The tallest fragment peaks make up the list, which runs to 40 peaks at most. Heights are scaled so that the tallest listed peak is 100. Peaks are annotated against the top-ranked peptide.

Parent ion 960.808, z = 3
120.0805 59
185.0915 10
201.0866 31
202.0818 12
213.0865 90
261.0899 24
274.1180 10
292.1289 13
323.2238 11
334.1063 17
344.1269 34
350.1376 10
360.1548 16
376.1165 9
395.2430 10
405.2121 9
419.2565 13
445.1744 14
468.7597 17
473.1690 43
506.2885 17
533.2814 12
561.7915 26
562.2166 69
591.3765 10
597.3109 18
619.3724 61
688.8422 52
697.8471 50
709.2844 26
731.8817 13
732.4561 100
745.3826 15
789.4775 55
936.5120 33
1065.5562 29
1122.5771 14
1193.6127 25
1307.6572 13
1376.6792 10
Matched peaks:
- imm(F), 120.0805
- PD-28 internal, 185.0915
- y2-18, 201.0866
- NS internal, 202.0818
- PD internal, 213.0865
- ME internal, 261.0899
- FSG-18 internal, 274.1180
- FSG internal, 292.1289
- GM[Oxidation]E internal, 334.1063
- PDM internal, 344.1269
- y3, 350.1376
- FPD internal, 360.1548
- DME internal, 376.1165
- IFSG internal, 405.2121
- b1, 419.2565
- PDME internal, 473.1690
- b2, 506.2885
- y5, 562.2166
- a3, 591.3765
- b3, 619.3724
- y6, 709.2844
- b4, 732.4561
- b5, 789.4775
- b6, 936.5120
- b7, 1065.5562
- b8, 1122.5771
- b9, 1193.6127
- b10, 1307.6572
- b11-18, 1376.6792
Candidates:
* [TMTpro]-NSLLGM[Oxidation]EGANSIFSGFLLFPDMEA	very strong, 99%
Modified residues: a TMTpro tag on the N-terminus and oxidation on M6
Elemental formula: C123[13C]7H199N27[15N]2O40S2
Share of listed intensity explained: 78%
Bonds covered: 13 of 23

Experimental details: The sample comes from Homo sapiens. Proteins were cut into peptides with trypsin. Tandem mass spectra were obtained on Orbitrap Exploris 480 by means of HCD fragmentation.